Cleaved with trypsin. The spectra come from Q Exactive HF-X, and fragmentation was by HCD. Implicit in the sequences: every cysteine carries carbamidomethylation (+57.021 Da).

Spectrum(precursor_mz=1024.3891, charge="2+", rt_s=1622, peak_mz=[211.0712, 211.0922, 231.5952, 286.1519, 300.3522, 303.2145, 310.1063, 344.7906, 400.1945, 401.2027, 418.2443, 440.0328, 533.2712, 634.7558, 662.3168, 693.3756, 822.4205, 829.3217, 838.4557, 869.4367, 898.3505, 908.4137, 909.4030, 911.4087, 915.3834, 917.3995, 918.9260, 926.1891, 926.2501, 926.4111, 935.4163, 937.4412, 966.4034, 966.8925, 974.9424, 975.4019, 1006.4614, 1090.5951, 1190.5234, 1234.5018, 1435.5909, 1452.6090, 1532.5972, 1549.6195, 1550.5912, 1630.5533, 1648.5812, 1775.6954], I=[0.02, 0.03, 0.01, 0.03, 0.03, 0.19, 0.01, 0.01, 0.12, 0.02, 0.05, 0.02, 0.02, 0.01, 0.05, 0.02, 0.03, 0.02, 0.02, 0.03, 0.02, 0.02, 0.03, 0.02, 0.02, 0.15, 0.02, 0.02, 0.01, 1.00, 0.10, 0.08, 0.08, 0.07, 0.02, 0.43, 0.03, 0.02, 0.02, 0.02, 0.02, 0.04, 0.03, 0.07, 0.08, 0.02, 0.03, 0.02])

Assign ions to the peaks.
303.2145 is y2, 418.2443 is y3, 533.2712 is y4, 662.3168 is y5, 1648.5812 is y13, 286.1519 is b2, 400.1945 is b3, 693.3756 is b6, 822.4205 is b7, 937.4412 is b8, 1630.5533 is b13, 1550.5912 is y13-H3PO4, 1006.4614 is b9-H3PO4, 1775.6954 is b15-H3PO4, 975.4019 is prec-H3PO4 2+

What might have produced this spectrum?
RENPPVEDS(+79.97)S(+79.97)DEDDKR
Est. probability: 99%
Alternatives: none